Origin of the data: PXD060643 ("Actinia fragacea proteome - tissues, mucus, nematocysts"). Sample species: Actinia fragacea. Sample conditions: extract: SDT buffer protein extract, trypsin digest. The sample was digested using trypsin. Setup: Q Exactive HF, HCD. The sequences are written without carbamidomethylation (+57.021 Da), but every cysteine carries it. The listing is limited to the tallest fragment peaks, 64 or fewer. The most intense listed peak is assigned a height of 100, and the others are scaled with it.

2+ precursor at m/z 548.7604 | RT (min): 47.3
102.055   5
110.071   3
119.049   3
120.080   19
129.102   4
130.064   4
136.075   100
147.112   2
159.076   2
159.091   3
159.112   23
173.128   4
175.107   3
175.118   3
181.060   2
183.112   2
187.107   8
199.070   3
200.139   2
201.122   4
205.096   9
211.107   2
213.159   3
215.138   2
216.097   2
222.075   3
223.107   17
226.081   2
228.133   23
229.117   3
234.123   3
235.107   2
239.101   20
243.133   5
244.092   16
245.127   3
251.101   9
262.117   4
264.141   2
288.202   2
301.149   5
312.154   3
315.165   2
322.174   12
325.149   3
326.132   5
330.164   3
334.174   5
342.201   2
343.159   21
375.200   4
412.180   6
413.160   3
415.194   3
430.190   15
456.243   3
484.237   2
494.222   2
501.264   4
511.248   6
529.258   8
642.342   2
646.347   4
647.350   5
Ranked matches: {"SVNEVIESYG": "99%"}
Monoisotopic mass: 1095.5084 Da
Precursor mass error: -2.0 ppm
Intensity explained: 67%
Cleavages seen: 7 of 9
Protein match: Large ribosomal subunit protein uL13 (LOC116306645, A0A6P8IZI8)
Protein positions: 191-200
Measured neutral mass: 1095.506 Da
Termini: one end was not made by the enzyme
Order taken from the database: S1-V2, Y9-G10
Peak identities:
102.055	immonium E
136.075	immonium Y
159.112	a2
187.107	b2
201.122	int. EV-CO
211.107	int. EV-H2O
213.159	int. VI
215.138	int. IE-CO
216.097	int. NE-CO
223.107	int. SY-CO
226.081	int. NE-H2O
229.117	int. EV
239.101	y2
243.133	int. IE
244.092	int. NE
251.101	int. SY
301.149	b3
312.154	int. IES-H2O
325.149	int. VNE-H2O
326.132	y3
330.164	int. IES
342.201	int. EVI
343.159	int. VNE
412.180	b4-H2O
413.160	b4-NH3
430.190	b4
456.243	int. NEVI
501.264	a5
511.248	b5-H2O
529.258	b5
642.342	b6